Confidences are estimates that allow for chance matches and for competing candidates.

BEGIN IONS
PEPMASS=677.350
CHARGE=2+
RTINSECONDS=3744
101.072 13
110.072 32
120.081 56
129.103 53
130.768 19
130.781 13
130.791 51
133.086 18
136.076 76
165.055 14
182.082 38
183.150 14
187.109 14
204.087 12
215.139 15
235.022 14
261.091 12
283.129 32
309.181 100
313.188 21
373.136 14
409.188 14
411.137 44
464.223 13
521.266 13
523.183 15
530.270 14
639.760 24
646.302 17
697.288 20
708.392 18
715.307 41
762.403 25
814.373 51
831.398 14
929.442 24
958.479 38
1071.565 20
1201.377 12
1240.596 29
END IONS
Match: LPFC(+57.02)QPSKITY
Assignment confidence: almost certain
Runners-up: none
Calculated monoisotopic mass: 1352.6799 Da
Bonds covered: 5 of 10
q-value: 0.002
Protein: Transmembrane 9 superfamily member 4 (TM9SF4, Q92544)
Location: 61-71
Protein's organism: Homo sapiens
Precursor neutral mass: 1352.685 Da
Order not fixed by the main ion series: P2-Q5, P6-K8
Fragment assignments: 136.08 [imm Y], 120.08 [imm F], 958.48 [b8], 182.08 [y1], 283.13 [y2], 1240.60 [y10], 313.19 [internal PSK], 1071.57 [b9], 708.39 [y6], 646.30 [b5], 183.15 [a2], 101.07 [imm Q]

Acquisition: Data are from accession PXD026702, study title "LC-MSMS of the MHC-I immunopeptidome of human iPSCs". Derived from Homo sapiens. Sample conditions: strain: Fibro-iPSC; material: cells; treatment: interferon gamma; dose: 40 ng/mL; time: 72 hours; extract: MHC class I immunoprecipitation (W6/32). Digestion enzyme: none used. Acquisition instrument: Q Exactive HF.